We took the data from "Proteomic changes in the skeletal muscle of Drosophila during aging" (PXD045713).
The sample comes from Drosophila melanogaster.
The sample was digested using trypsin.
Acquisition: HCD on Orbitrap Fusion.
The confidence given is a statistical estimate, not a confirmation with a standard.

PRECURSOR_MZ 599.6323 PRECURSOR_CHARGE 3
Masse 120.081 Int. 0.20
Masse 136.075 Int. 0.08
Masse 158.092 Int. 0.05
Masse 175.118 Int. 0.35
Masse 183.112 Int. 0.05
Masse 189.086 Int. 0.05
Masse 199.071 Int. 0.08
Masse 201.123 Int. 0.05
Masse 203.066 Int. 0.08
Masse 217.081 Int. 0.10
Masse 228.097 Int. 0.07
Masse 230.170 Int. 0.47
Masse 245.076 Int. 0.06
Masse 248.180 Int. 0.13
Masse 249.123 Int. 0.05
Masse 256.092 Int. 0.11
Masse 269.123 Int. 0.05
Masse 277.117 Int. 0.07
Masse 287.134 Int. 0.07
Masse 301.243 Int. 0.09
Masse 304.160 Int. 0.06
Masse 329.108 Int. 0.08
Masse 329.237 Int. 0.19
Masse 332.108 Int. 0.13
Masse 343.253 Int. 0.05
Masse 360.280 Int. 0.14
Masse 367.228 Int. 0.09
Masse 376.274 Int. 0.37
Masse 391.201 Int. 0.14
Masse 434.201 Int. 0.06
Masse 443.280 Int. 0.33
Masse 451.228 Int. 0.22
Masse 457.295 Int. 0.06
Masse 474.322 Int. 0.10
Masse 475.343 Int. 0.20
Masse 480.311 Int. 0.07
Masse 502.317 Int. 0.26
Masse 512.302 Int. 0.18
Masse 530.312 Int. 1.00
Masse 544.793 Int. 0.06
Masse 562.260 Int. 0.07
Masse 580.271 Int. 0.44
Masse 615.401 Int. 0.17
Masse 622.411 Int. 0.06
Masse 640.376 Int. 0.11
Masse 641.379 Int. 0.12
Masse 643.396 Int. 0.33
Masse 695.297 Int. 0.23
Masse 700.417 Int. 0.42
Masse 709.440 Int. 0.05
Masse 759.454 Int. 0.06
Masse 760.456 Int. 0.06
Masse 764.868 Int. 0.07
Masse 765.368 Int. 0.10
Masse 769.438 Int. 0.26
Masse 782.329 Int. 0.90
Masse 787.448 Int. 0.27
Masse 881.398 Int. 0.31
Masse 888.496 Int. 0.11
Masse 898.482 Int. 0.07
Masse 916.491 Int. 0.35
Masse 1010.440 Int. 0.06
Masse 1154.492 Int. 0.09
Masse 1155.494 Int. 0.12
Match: (tmt)-VNSLGSEVSDEFER
Chance of being right: 99%
PTMs: a TMT 6/10/11-plex tag on the N-terminus
Chemical formula: C73[13C]4H122N19[15N]O29
Explained intensity: 78%
Neutral mass: 1795.875 Da
Peak labels: immonium F = 120.081; y1-NH3 = 158.092; y1 = 175.118; int. SL-H2O = 183.112; int. SE-CO = 189.086; int. SE-H2O = 199.071; int. SL = 201.123; int. SD = 203.066; int. SE = 217.081; cleaved tag = 230.170; int. DE = 245.076; int. EF-CO = 249.123; int. EF = 277.117; y2-NH3 = 287.134; a1 = 301.243; y2 = 304.160; b1 = 329.237; int. SDE = 332.108; y3-NH3 = 434.201; b2 = 443.280; y3 = 451.228; a3 = 502.317; b3-H2O = 512.302; b3 = 530.312; y4-H2O = 562.260; y4 = 580.271; a4 = 615.401; b4 = 643.396; y5 = 695.297; b5 = 700.417; a6 = 759.454; b6-H2O = 769.438; y6 = 782.329; b6 = 787.448; y7 = 881.398; a7 = 888.496; b7-H2O = 898.482; b7 = 916.491; y8 = 1010.440; y10 = 1154.492; y10 iso1 = 1155.494